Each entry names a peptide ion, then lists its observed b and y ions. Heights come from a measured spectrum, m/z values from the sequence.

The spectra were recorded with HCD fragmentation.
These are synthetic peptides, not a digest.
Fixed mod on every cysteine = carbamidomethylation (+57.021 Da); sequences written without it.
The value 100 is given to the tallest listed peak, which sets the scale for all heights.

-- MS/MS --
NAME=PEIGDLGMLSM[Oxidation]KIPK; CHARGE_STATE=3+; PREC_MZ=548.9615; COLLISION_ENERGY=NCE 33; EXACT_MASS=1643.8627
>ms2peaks
147.113; 20 y1
227.103; 69 b2
244.166; 100 y2
316.694; 1 y5 2+
340.187; 14 b3
357.250; 9 y3
360.210; 9 y6 2+
416.752; 9 y7 2+
482.272; 6 y8 2+
485.345; 5 y4
510.783; 6 y9 2+
512.235; 39 b5
567.325; 14 y10 2+
624.838; 3 y11 2+
625.319; 7 b6
632.380; 7 y5
653.349; 18 y12 2+
682.341; 32 b7
709.891; 26 y13 2+
719.412; 42 y6
774.412; 13 y14 2+
813.381; 18 b8
832.496; 18 y7
926.465; 3 b9
963.537; 4 y8
1020.558; 12 y9
1133.642; 2 y10
1160.533; 2 b11
1288.628; 2 b12
1305.691; 4 y12

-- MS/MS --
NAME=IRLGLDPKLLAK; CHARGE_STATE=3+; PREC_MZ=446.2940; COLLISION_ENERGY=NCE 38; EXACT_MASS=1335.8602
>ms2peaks
147.113; 23 y1
218.150; 25 y2
270.192; 9 b2
286.710; 2 y5 2+
331.234; 16 y3
335.237; 29 y6 2+
440.298; 12 b4
444.318; 30 y4
503.824; 2 b9 2+
553.382; 9 b5
572.413; 26 y5
668.409; 100 b6
765.462; 2 b7
893.557; 1 b8

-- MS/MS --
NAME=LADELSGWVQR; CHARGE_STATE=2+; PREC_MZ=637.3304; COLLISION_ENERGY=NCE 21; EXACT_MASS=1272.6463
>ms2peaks
175.119; 19 y1
185.128; 16 b2
300.155; 18 b3
303.178; 13 y2
402.246; 22 y3
429.198; 35 b4
542.282; 37 b5
545.270; 13 y9 2+
580.788; 8 y10 2+
588.325; 9 y4
629.314; 20 b6
645.347; 49 y5
732.379; 100 y6
845.463; 40 y7
872.415; 7 b8
971.483; 6 b9
974.505; 13 y8
1089.532; 43 y9
1099.542; 7 b10

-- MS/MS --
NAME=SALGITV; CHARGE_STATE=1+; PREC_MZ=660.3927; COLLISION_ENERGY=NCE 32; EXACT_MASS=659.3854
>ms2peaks
118.086; 1 y1
159.076; 10 b2
219.134; 36 y2
272.160; 31 b3
329.182; 100 b4
332.218; 3 y3
389.239; 1 y4
442.266; 18 b5
502.324; 4 y5
543.314; 7 b6